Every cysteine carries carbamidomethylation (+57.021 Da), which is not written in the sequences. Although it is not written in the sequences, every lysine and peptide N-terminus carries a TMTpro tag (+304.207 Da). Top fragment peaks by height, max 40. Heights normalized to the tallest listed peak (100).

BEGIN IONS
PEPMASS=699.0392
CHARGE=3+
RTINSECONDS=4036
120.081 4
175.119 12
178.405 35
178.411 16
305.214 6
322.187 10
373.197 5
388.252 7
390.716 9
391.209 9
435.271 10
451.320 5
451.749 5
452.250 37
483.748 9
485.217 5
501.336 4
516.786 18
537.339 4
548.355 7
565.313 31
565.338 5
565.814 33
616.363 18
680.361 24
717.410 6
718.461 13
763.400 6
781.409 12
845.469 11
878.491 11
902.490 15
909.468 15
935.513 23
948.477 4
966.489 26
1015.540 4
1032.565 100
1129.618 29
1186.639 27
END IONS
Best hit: M(ox)LDTQGPPGCGLLLFR 99%
Elemental formula: C86[13C]7H152N22[15N]2O26S2; Calculated monoisotopic mass: 2094.0927 Da; Precursor error: +1.5 ppm; Matched intensity: 84%; Bond coverage: 14 of 15; From protein: TATA box-binding protein-associated factor RNA polymerase I subunit C (TAF1C, Q15572)
Matched peaks: [(120.081, "imm F"), (175.119, "y1"), (305.214, "cleaved tag"), (322.187, "y2"), (435.271, "y3"), (452.250, "b1"), (485.217, "internal PGCGL"), (501.336, "b2-CH4SO"), (516.786, "y9^2"), (537.339, "a2"), (548.355, "y4"), (565.313, "y10^2"), (565.338, "b2"), (565.814, "y10^2+i"), (616.363, "b3-CH4SO"), (680.361, "b3"), (717.410, "b4-CH4SO"), (718.461, "y6"), (763.400, "b4-H2O"), (781.409, "b4"), (845.469, "b5-CH4SO"), (878.491, "y7"), (902.490, "b6-CH4SO"), (909.468, "b5"), (935.513, "y8"), (948.477, "b6-H2O"), (966.489, "b6"), (1015.540, "y9-NH3"), (1032.565, "y9"), (1129.618, "y10"), (1186.639, "y11")]

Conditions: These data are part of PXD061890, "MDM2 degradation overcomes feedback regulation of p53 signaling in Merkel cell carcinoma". Sample from Homo sapiens. The study tests whether degrading MDM2 (KTX-049, KT-253) activates p53 more potently than inhibiting it (DS-3032) in Merkel cell carcinoma. In this dataset, virus-positive MCC cell lines MKL-1 and WaGa were treated in triplicate with DMSO, KTX-049 or DS-3032 for 1 or 24 h. Their proteomes were profiled by TMT multiplexing, with each run being one fraction of a cell-line plex. The peptides come from proteins digested with trypsin. Fragmentation by HCD; spectra measured on Orbitrap Fusion Lumos.